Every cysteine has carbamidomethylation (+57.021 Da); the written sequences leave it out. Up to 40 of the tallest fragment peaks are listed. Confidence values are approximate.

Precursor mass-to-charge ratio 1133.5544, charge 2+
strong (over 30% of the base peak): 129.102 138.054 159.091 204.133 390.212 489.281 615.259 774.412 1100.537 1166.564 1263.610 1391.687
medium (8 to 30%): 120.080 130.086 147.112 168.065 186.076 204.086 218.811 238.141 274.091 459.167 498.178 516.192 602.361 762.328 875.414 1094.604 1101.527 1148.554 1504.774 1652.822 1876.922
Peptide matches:
1. GVEDDVFIKYPNDGDIVWGK (confidence 0.99)
PTMs: none
Formula: C104H152N24O33
Monoisotopic mass: 2265.0954 Da
Error: -0.5 ppm
Intensity explained: 83%
Protein match: Maltase-glucoamylase (MGAM, O43451)
Neutral mass: 2265.094 Da
Interpreted peaks: imm F 120.080 | a2 129.102 | y1-NH3 130.086 | y1 147.112 | imm W 159.091 | y2 204.133 | y3 390.212 | internal VEDD 459.167 | y4 489.281 | b5-H2O 498.178 | b5 516.192 | y5 602.361 | b6 615.259 | b7 762.328 | y7 774.412 | b8 875.414 | y10 1100.537 | b10-H2O 1148.554 | b10 1166.564 | b11 1263.610 | y12 1391.687 | y13 1504.774

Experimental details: The sample was prepared from Homo sapiens. Experimental condition: material: urine; clinical group: healthy; extract: protein fraction (ultrafiltration retentate, digested); fraction: fraction 6; method: LC-MS/MS, Q Exactive. Fragmentation: HCD.